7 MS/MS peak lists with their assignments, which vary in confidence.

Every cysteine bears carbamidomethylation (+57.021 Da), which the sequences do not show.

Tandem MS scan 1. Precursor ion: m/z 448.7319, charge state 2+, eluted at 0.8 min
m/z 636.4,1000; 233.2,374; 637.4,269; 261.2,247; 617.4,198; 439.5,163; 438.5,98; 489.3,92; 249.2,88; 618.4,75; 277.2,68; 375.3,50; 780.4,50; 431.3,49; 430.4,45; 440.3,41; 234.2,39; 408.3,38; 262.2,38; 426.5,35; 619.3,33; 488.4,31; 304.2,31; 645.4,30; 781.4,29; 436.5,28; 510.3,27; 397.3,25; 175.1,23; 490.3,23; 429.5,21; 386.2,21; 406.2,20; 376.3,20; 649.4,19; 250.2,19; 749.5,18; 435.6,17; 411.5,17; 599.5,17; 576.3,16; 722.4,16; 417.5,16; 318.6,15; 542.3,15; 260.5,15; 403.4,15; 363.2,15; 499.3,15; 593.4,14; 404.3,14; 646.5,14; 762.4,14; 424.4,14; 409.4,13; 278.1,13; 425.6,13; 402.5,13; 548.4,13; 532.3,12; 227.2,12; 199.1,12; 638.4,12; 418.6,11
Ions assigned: y1 +R at 175.1 | y2 +E at 304.2 | y3 +A at 375.3 | y4 +N at 489.3 | y5 +F at 636.4 | b2 +FI at 261.2 | b3 +F at 408.3 | a2 at 233.2 | precursor-H2O++ at 439.5 | b3 isotope at 409.4 | y4 isotope at 490.3 | y5 isotope at 637.4
Match: FIFNAER, probability 0.95
Chemical formula: C42H61N11O11

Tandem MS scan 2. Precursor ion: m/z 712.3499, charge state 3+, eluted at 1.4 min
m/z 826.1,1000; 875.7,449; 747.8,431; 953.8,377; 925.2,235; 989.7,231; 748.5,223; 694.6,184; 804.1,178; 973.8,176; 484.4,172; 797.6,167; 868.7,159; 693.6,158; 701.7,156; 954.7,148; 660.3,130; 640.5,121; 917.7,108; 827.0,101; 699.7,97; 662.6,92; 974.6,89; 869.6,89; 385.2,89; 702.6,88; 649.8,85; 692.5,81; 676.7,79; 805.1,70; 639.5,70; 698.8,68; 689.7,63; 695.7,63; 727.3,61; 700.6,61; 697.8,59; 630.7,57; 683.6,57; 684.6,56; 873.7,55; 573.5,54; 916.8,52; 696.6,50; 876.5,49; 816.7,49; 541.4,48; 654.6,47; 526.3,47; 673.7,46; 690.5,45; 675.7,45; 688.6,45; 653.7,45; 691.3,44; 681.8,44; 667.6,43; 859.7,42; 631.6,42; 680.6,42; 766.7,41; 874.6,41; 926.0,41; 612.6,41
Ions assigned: y9++ at 573.5 | y12++ +SFD at 747.8 | y13++ +V at 797.6 | y14++ +G at 826.1 | y15++ +V at 875.7 | y16++ +V at 925.2 | y17+++ +E at 660.3 | b4 at 385.2 | b5 +V at 484.4 | b6 +G at 541.4 | b7 +V at 640.5 | b10 or y17++ at 989.7
Match: GVEVVGVSFDSEFVHNAWR selected as M+1, probability 0.90
Chemical formula: C97H140N26O29

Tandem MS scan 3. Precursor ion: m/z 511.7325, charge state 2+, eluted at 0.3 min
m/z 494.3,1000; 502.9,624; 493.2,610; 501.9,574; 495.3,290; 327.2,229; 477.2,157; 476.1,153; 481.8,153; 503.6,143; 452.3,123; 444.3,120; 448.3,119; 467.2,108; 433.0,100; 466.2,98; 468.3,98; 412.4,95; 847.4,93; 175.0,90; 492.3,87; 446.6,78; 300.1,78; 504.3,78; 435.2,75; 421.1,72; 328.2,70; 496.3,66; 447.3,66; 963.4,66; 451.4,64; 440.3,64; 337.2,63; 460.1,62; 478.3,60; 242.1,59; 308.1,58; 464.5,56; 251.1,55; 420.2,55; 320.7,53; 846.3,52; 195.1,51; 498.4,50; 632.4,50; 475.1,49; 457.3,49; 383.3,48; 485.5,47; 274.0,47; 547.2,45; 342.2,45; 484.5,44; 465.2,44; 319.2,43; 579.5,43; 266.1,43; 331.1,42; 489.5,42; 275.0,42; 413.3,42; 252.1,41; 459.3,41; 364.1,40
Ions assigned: nothing assigned
Match: no confident match

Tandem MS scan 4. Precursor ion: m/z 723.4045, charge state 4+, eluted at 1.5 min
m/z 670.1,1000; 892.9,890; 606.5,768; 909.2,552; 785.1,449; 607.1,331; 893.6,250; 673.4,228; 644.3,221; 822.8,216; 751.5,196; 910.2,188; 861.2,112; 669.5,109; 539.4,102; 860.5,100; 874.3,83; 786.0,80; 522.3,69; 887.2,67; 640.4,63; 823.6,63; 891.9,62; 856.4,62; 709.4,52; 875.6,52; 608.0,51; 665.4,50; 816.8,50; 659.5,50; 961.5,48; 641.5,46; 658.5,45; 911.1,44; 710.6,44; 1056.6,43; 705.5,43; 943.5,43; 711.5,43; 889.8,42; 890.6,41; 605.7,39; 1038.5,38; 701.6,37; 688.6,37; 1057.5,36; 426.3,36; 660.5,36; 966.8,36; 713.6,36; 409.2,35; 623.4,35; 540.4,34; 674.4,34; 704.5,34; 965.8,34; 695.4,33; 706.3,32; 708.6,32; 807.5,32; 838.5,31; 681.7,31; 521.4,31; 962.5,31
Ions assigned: y7 at 713.6 | y17++ at 909.2 | y17+++ at 606.5 | y18+++ +L at 644.3 | y19+++ +S at 673.4 | y22+++ +TSF at 785.1 | y23+++ +L at 822.8 | y25+++ +PL at 892.9 | b4 at 426.3 | b5 +L at 539.4 | b6 +T at 640.4 | b8 +SF at 874.3 | b7-H2O at 709.4 | b9-H2O at 943.5 | y21+++ or b14++ at 751.5 | y16++ or y24+++ at 860.5 | b5 isotope at 540.4
Match: TNPLLTSFSLPPFSAIKPEHVVPAVTK, probability 0.90
Chemical formula: C136H216N32O37

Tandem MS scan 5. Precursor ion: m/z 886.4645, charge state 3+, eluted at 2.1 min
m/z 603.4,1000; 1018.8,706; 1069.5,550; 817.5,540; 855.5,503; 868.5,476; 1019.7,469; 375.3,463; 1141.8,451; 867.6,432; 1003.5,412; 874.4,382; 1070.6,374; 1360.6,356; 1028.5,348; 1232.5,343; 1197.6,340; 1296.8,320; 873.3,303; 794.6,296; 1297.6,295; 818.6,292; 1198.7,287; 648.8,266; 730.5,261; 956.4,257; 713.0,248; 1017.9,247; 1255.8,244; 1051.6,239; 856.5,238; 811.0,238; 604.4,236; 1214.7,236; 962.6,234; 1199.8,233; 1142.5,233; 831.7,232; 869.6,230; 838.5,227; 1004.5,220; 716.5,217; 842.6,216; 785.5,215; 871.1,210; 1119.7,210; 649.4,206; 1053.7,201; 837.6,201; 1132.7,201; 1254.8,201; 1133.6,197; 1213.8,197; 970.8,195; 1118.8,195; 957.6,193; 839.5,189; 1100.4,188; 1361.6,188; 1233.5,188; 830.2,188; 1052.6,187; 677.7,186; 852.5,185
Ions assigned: nothing assigned
Match: none found

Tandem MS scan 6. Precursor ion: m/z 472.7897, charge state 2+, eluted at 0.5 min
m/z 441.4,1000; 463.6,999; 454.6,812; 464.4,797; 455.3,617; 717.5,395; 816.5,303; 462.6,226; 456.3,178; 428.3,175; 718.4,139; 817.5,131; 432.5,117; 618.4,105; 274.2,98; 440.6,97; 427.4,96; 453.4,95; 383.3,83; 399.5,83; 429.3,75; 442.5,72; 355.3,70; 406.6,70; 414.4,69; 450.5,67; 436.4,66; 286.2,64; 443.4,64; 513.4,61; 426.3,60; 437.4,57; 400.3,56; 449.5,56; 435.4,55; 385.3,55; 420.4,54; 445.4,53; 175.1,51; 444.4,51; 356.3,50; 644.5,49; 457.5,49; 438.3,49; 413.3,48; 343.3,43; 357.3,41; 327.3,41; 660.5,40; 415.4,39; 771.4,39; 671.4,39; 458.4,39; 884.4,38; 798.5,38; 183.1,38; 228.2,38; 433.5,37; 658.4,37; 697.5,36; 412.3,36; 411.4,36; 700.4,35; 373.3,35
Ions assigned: y4 at 432.5 | y5++ +D at 274.2 | y6 +A at 618.4 | y7 +V at 717.5 | y8 +V at 816.5 | b2 +KV at 228.2 | b3 +V at 327.3 | b5 +AD at 513.4 | b7 +AI at 697.5 | y3-H2O at 343.3 | precursor-H2O++ at 463.6 | y4 isotope at 433.5 | y7 isotope at 718.4 | y8 isotope at 817.5
Match: KVVADAITK, probability 0.85
Chemical formula: C42H77N11O13

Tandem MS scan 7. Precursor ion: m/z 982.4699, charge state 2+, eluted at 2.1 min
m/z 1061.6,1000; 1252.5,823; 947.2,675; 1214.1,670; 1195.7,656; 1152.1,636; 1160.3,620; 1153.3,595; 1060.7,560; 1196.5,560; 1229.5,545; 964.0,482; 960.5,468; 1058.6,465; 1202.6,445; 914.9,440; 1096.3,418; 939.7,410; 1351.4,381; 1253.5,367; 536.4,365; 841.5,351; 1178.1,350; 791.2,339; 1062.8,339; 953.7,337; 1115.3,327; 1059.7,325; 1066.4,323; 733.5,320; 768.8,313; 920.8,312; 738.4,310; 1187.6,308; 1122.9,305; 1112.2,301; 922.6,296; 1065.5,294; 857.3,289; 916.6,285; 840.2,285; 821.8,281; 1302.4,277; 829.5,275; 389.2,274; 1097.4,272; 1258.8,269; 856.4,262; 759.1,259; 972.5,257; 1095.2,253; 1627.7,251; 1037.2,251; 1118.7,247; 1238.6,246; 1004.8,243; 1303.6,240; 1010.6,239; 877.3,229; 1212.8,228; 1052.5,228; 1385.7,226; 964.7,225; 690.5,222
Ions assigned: nothing assigned
Match: no peptide assigned

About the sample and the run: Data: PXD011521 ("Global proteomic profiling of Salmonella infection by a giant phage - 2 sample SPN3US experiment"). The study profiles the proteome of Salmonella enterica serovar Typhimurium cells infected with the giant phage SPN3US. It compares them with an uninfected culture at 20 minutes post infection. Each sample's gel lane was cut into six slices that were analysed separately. Digested with trypsin. Instrument used: LTQ Orbitrap Velos. Fragment tolerance: 0.5 m/z.